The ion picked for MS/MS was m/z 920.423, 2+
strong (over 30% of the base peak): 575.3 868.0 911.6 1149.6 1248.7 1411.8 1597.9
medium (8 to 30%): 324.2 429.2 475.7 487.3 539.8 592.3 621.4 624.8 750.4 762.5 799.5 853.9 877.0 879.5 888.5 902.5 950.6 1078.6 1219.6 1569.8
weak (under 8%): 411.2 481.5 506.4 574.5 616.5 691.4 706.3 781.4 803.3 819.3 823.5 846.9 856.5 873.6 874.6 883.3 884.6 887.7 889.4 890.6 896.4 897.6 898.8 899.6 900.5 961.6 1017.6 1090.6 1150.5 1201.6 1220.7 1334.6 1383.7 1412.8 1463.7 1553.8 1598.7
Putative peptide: (tmt)-FEDEEAQAVYWHS
Confidence: almost certain
Alternative assignments: -
Calculated monoisotopic mass: 1838.8314 Da
Backbone bonds with an ion: 12 of 12
Neutral mass: 1838.831 Da
Specificity: one end was not made by the enzyme
Identified fragments:
411.2 → y3-H2O
429.2 → y3
481.5 → y8++
506.4 → b2
574.5 → y4-H2O
575.3 → y4-NH3
592.3 → y4
621.4 → b3
691.4 → y5
750.4 → b4
762.5 → y6
868.0 → b12++
873.6 → y7-NH3
879.5 → b5
890.6 → y7
911.6 → precursor-H2O++
950.6 → b6
961.6 → y8
1078.6 → b7
1090.6 → y9
1149.6 → b8
1150.5 → b8 13C
1201.6 → y10-H2O
1219.6 → y10
1248.7 → b9
1334.6 → y11
1383.7 → a10
1411.8 → b10
1412.8 → b10 13C
1463.7 → y12
1569.8 → a11
1597.9 → b11
1598.7 → b11 13C

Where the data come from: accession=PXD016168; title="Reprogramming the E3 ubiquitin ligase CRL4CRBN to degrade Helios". This sample is of Homo sapiens origin. Sample details: run type: fraction series; strain: Jurkat; material: cells; health: T-cell acute lymphoblastic leukemia cell line; time: 4 hours; tmt channels: vehicle (DMSO) x3, ALV1 1 µM, ALV2 1 µM; fraction: 16. Peptides were produced with trypsin as the protease. Instrument: Orbitrap Fusion Lumos, CID. Fragment masses are of low resolution, good to about 0.5 m/z.